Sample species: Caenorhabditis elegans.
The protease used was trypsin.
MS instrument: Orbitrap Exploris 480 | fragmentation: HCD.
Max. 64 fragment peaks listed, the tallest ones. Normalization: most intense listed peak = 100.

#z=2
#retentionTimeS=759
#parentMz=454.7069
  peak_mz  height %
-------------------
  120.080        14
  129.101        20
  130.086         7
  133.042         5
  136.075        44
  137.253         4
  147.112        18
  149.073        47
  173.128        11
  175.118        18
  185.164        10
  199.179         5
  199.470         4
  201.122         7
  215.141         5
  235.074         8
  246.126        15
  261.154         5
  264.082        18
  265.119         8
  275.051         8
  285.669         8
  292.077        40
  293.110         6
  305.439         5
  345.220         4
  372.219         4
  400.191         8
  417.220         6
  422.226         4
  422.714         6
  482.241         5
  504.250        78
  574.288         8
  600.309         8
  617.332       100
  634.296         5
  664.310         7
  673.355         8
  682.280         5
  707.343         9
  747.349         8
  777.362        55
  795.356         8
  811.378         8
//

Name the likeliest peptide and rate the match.
MC[Carbamidomethyl]ISNQR
Probability: 99%

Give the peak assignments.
{"y5+": 617.33, "y4+": 504.25, "y6+": 777.36, "b2+": 292.08, "a2+": 264.08, "y1+": 175.12, "int(IS-CO)": 173.13, "y5-NH3+": 600.31, "y3-NH3+": 400.19, "int(IS)": 201.12, "y3+": 417.22, "Imm-C(cam)": 133.04}

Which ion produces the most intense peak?
For m/z 617.332, the assignment is y5+: the last 5 residues (ISNQR), charge 1+.

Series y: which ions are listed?
y1, y3, y4, y5 and y6.